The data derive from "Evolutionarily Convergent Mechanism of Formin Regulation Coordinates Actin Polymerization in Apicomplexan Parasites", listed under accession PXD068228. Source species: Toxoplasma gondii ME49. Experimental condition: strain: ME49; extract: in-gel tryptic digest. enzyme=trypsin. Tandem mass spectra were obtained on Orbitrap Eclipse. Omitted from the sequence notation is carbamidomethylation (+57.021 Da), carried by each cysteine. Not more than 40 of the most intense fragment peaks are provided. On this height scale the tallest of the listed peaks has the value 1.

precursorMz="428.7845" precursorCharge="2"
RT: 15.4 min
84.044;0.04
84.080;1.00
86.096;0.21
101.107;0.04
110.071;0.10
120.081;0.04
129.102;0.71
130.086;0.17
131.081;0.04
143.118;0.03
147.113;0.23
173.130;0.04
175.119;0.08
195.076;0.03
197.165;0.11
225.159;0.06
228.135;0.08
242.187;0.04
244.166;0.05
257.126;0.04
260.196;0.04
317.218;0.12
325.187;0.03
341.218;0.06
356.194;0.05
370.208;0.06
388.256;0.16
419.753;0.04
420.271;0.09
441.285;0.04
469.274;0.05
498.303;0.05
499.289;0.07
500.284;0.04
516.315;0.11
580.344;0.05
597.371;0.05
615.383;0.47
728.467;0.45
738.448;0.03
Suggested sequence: KLVQAGIK (99%)
Monoisotopic mass: 855.5542 Da
Error: +0.3 ppm
Intensity explained: 85%
Backbone bonds with an ion: 7 of 7
Species: Toxoplasma gondii
Measured neutral mass: 855.554 Da
Peak identities:
84.04  Q-NH3 immonium
84.08  K-NH3 immonium
86.10  L/I immonium
101.11  a1
129.10  y1-H2O
130.09  y1-NH3
147.11  y1
225.16  b2-NH3
228.14  VQ internal
242.19  b2
257.13  QAG internal
260.20  y2
317.22  y3
341.22  LVQ internal
356.19  VQAG internal
370.21  QAGI internal
388.26  y4
420.27  precursor-NH3^2
499.29  y5-NH3
516.32  y5
580.34  b6-NH3
597.37  b6
615.38  y6
728.47  y7